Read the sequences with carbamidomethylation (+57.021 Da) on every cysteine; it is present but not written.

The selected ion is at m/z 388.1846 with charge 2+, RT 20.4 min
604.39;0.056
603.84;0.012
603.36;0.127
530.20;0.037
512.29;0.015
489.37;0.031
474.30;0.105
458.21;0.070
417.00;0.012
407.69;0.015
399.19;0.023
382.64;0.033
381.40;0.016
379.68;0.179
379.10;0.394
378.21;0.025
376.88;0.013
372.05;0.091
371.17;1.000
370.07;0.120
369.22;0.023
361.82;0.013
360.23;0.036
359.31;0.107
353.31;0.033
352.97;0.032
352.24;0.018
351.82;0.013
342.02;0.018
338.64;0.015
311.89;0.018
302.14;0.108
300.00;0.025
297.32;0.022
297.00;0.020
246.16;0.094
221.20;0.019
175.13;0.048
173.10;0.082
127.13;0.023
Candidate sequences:
* GDEDLAR	0.99
PTMs: none; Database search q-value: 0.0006; Neutral mass: 774.355 Da; Stretches of unproven order: G1-D2
Matched peaks: 175.13 [y1], 246.16 [y2], 359.31 [y3], 474.30 [y4], 603.36 [y5], 173.10 [b2], 302.14 [b3], 530.20 [b5], 399.19 [b4-H2O], 379.10 [prec-H2O^2], 360.23 [y3 13C]

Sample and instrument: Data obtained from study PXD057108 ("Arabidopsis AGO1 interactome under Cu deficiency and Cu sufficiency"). The sample derives from Arabidopsis thaliana. Experimental condition: strain: Col-0; material: seedlings; time: 12 days growth; extract: Strep-Tactin affinity purification of TST-AGO1 complexes. Protease used: trypsin. The instrument was Orbitrap Fusion, and the fragmentation method was CID. Fragments were measured at unit resolution, so match them within 0.5 m/z.